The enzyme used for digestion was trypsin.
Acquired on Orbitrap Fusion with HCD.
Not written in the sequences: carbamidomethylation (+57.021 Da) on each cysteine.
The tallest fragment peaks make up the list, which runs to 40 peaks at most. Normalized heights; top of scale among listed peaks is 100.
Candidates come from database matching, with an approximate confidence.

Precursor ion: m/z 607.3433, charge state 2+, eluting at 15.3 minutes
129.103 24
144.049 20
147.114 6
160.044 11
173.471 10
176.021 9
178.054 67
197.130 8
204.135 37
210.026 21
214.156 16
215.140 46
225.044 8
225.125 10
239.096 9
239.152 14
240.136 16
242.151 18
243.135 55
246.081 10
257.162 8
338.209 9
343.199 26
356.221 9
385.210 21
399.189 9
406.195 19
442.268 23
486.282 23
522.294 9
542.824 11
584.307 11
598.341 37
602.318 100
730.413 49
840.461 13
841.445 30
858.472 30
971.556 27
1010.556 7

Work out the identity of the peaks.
[(602.32, "y6"), (243.14, "b2"), (730.41, "y7"), (215.14, "a2"), (598.34, "prec-H2O 2+"), (204.14, "y2"), (858.47, "y8"), (841.45, "y8-NH3"), (971.56, "y9"), (129.10, "y1-H2O"), (486.28, "y9 2+"), (406.20, "y4"), (242.15, "internal IQ"), (214.16, "internal IQ-CO"), (840.46, "y8-H2O"), (584.31, "y6-H2O"), (542.82, "y10 2+"), (225.13, "b2-H2O"), (356.22, "b3"), (338.21, "b3-H2O"), (399.19, "internal PVSN[+0.9840]"), (197.13, "internal PV"), (257.16, "internal QK"), (1010.56, "b9"), (147.11, "y1")]

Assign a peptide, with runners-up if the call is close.
- ELIQKPVSN[+0.9840]GK [secure, 99%]

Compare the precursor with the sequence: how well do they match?
The deviation from the calculated m/z of 607.3430 is +0.5 ppm.

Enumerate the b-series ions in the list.
b2, b3 and b9.